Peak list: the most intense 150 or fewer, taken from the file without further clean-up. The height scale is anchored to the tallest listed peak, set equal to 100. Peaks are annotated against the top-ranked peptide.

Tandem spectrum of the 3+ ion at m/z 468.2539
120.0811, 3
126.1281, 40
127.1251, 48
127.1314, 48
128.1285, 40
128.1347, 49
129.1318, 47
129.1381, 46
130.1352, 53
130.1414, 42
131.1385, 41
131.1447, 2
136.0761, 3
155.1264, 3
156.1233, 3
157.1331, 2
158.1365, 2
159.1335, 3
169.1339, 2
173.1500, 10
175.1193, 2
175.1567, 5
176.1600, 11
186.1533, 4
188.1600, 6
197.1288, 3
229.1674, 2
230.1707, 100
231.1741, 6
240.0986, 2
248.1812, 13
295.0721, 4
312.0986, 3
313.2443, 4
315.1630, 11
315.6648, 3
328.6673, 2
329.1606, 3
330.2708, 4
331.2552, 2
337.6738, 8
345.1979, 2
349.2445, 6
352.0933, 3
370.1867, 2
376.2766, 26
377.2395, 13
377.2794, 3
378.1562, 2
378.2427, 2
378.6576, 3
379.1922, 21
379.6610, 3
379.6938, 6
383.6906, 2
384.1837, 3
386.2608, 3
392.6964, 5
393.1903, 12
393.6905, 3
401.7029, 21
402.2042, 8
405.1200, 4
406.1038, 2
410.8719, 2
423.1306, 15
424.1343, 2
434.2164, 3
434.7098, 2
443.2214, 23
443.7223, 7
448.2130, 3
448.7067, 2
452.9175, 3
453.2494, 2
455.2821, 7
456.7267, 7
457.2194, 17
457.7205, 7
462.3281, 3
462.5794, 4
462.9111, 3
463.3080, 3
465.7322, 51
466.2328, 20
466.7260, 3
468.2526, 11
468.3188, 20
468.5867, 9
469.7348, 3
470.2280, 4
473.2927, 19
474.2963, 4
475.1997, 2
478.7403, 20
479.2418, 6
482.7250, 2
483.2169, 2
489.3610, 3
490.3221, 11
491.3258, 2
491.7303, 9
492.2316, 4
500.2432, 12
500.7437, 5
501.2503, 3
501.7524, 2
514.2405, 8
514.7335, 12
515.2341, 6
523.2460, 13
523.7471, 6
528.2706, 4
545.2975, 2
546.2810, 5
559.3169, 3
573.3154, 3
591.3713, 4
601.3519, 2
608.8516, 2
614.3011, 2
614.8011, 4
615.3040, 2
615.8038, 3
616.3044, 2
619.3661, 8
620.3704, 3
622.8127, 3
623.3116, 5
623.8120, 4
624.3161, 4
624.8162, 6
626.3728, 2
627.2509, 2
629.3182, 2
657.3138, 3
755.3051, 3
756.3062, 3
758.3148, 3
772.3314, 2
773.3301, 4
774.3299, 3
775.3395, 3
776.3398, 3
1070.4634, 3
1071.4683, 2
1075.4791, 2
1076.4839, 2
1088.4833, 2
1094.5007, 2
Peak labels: no ion series assigned
Plausible peptides: no confident match
Observed mass: 1401.740 Da

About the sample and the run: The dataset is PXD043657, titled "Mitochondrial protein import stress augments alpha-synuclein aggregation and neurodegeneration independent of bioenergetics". Material from Mus musculus was analysed. Enzymatic digestion was performed using trypsin. The mass spectrometer was Orbitrap Fusion Lumos.